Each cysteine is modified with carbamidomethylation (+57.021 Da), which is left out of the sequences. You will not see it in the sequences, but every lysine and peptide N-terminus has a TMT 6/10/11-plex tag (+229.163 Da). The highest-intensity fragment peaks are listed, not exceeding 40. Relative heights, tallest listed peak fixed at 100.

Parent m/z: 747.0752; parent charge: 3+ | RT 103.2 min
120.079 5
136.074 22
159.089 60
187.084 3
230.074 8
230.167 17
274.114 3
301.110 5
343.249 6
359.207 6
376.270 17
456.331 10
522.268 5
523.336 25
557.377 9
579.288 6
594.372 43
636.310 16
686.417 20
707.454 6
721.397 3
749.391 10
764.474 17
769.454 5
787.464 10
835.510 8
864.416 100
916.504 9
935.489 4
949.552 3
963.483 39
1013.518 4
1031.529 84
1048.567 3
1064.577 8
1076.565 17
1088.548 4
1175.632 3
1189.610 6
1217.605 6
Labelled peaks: 376.270 y1, 523.336 y2, 594.372 y3, 707.454 y4, 764.474 y5, 835.510 y6, 949.552 y7, 1064.577 y8, 359.207 b1, 522.268 b2, 579.288 b3, 636.310 b4, 749.391 b5, 864.416 b6, 963.483 b7, 1076.565 b8, 1175.632 b9, 721.397 a5, 935.489 a7, 1048.567 a8, 230.074 N(deam)N internal, 301.110 N(deam)NA internal, 120.079 Imm-F, 136.074 Imm-Y, 230.167 cleaved tag
Proposed sequence: EYGGLDVLVN(deam)NAGIAFK
Reliability: 85%
Also possible: EYGGLDVLVNN(deam)AGIAFK (confidence 10%)
PTMs: deamidation on N10
Chemical formula: C97[13C]8H165N21[15N]2O30
Precursor error: -11.8 ppm
Matched intensity: 63%
Organism: Mus musculus
Residues whose order the peaks leave open: none

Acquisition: Species of origin: Mus musculus. Experimental condition: run type: fraction series; material: striatum; mixed conditions: vehicle + L-dopa and sitagliptin + L-dopa; fraction: fraction 01. Proteolysis was carried out with trypsin. Data were collected with HCD fragmentation on Orbitrap Exploris 240.